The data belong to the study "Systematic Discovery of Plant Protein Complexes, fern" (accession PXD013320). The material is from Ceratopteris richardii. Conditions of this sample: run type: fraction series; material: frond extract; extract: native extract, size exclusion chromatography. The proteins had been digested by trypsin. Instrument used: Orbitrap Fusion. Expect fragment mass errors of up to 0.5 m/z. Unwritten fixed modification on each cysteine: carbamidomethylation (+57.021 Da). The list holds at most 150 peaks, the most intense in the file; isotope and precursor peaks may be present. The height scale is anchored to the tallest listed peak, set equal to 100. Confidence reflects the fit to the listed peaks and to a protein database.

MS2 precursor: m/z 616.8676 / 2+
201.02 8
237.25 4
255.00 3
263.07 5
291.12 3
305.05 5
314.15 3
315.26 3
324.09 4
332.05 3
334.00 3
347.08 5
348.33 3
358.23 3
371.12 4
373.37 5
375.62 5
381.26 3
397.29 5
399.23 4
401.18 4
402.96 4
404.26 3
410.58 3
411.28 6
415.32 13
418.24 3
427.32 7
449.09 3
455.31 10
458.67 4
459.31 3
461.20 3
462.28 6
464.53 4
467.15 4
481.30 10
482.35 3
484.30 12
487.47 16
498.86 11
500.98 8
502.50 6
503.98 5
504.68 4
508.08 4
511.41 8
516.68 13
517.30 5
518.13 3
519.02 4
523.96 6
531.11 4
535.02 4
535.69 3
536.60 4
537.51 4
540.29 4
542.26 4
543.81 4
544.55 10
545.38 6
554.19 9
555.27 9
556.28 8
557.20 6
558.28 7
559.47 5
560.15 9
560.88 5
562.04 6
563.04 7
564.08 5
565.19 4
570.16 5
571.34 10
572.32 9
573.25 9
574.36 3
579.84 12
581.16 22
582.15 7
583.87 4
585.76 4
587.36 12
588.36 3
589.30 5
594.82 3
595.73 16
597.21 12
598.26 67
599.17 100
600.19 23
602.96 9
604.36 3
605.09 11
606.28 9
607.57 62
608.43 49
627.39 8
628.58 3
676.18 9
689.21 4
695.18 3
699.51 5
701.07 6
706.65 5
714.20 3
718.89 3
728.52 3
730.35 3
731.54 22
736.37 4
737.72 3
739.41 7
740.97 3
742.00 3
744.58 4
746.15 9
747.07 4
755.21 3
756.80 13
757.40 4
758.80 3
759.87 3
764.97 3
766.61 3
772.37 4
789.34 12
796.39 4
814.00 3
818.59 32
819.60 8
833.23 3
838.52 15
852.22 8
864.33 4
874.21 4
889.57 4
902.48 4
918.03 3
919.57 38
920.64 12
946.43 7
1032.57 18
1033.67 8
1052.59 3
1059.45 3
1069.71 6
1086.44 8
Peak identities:
y3 +LLK	373.37
y4 +N	487.47
y6 +MI	731.54
y7 +S	818.59
y8 +T	919.57
y9 +L	1032.57
b4	415.32
b4-H2O	397.29
b5-H2O	484.30
prec-H2O++	607.57
y7 iso1	819.60
y8 iso1	920.64
y9 iso1	1033.67
Best hit: SLLTSMINLLK
How sure: 99%
Modified residues: none; Monoisotopic mass: 1231.7210 Da; Matched intensity: 20%; Protein: G domain-containing protein (KP509_22G005900, A0A8T2S517); Position in protein: 407-417; Taxon: Ceratopteris richardii; Order taken from the database: S1-L2, M6-I7, L9-K11